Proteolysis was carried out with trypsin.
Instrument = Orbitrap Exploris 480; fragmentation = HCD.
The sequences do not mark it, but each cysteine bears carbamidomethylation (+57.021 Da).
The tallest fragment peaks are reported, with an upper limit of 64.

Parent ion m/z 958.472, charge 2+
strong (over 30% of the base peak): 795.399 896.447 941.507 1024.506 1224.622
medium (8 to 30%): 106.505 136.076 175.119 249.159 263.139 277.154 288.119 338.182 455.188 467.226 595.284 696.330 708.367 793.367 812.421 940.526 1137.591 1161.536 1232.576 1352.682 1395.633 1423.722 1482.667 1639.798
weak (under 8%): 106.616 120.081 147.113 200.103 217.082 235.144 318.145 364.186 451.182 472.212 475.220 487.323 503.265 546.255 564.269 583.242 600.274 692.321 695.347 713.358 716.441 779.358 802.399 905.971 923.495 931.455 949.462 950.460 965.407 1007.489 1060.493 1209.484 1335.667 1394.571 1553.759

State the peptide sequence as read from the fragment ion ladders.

A neutral mass of 1914.929 Da follows from the precursor at m/z 958.472 with charge 2+.

With water plus a proton (19.018) as the starting point, the y ladder from the C-terminus reads:
y1 175.119: +156.101 = R
y2 338.182: +163.063 = Y
y3 467.226: +129.044 = E
y4 595.284: +128.058 = Q
y5 708.367: +113.083 = L/I
y6 795.399: +87.032 = S
y7 896.447: +101.048 = T
y8 1024.506: +128.059 = Q
y9 1137.591: +113.085 = L/I
y10 1224.622: +87.031 = S
y11 1352.682: +128.060 = Q
y12 1423.722: +71.040 = A
y14 1639.798: +216.076 = a gap (could be D + T, or E + S, in either order)
Interval from the last y ion to the full peptide (MH+): 276.14 = a gap (could be L/I + Y, in either order)

From a start of one proton (1.007), the b ions read from the N-terminal end:
b2 277.154: +276.147 = a gap (could be L/I + Y, in either order)
b3 364.186: +87.032 = S
b5 564.269: +200.083 = a gap (could be A + E, in either order)
b6 692.321: +128.052 = Q
b7 779.358: +87.037 = S

From b 364.186, y 1423.722 and the neutral mass: 129.04 = E

These steps get as far as <gap 276.147>SEAQSLQTSLQEYR, leaving the gaps open. L is written for L/I.

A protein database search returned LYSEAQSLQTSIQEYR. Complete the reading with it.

276.147: LY, 276.147 by calculation
The whole peptide comes to 1914.932 Da, against 1914.929 measured.

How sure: 99%
Matched peaks:
136.076: imm. Y
175.119: y1
200.103: internal AQ
217.082: internal SE
249.159: a2
277.154: b2
288.119: internal SEA
338.182: y2
364.186: b3
451.182: internal YSEA
467.226: y3
475.220: b4-18
546.255: b5-18
564.269: b5
595.284: y4
692.321: b6
708.367: y5
779.358: b7
795.399: y6
896.447: y7
949.462: precursor-18^2
1007.489: y8-17
1024.506: y8
1137.591: y9
1224.622: y10
1335.667: y11-17
1352.682: y11
1423.722: y12
1639.798: y14